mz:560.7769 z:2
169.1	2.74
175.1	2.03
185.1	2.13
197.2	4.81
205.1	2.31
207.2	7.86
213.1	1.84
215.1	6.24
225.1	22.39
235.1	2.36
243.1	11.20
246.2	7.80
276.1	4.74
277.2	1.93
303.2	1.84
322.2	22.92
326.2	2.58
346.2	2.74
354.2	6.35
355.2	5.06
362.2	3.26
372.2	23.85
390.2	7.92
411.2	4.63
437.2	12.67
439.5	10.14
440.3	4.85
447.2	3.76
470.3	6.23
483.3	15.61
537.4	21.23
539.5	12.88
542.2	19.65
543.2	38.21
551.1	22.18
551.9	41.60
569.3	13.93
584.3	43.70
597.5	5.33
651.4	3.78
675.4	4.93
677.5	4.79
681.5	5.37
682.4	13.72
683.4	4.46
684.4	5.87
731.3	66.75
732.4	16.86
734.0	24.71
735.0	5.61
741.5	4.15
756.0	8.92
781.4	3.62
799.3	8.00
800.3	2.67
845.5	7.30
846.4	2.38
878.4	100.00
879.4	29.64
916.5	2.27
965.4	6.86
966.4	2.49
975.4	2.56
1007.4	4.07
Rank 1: [Acetyl]-LSFFFDFR (0.85)
Mods: acetylation on the N-terminus
Elemental formula: C57H73N11O13
Theoretical neutral mass: 1119.5389 Da
Error: +0.3 ppm
Bond coverage: 7 of 7
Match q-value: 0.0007
From protein: Fatty acid synthase (FASN, P49327)
Position in protein: 144-151
Organism: Homo sapiens
Stretches of unproven order: none
Fragment annotation:
169.1	2.74 ?
175.1	2.03 y1
185.1	2.13 ?
197.2	4.81 ?
205.1	2.31 ?
207.2	7.86 ?
213.1	1.84 ?
215.1	6.24 a2
225.1	22.39 b2-H2O
235.1	2.36 ?
243.1	11.20 b2
246.2	7.80 ?
276.1	4.74 ?
277.2	1.93 ?
303.2	1.84 ?
322.2	22.92 y2
326.2	2.58 ?
346.2	2.74 ?
354.2	6.35 ?
355.2	5.06 ?
362.2	3.26 a3
372.2	23.85 b3-H2O
390.2	7.92 b3
411.2	4.63 ?
437.2	12.67 y3
439.5	10.14 ?
440.3	4.85 ?
447.2	3.76 ?
470.3	6.23 ?
483.3	15.61 y7^2
537.4	21.23 b4
539.5	12.88 ?
542.2	19.65 ?
543.2	38.21 ?
551.1	22.18 ?
551.9	41.60 prec-H2O^2
569.3	13.93 ?
584.3	43.70 y4
597.5	5.33 ?
651.4	3.78 ?
675.4	4.93 ?
677.5	4.79 ?
681.5	5.37 ?
682.4	13.72 ?
683.4	4.46 ?
684.4	5.87 b5
731.3	66.75 y5
732.4	16.86 y5 M+1
734.0	24.71 ?
735.0	5.61 ?
741.5	4.15 ?
756.0	8.92 ?
781.4	3.62 b6-H2O
799.3	8.00 b6
800.3	2.67 b6 M+1
845.5	7.30 ?
846.4	2.38 ?
878.4	100.00 y6
879.4	29.64 y6 M+1
916.5	2.27 ?
965.4	6.86 y7
966.4	2.49 y7 M+1
975.4	2.56 ?
1007.4	4.07 ?

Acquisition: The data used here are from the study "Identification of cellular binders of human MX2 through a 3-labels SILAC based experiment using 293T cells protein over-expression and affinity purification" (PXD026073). The sample analysed here came from Homo sapiens. Recorded for this sample: strain: 293T; material: cell lysate; extract: streptavidin affinity purification. Proteins were proteolysed with trypsin. Spectrometer: LTQ Orbitrap Velos. Fragment m/z values are accurate only to about 0.5.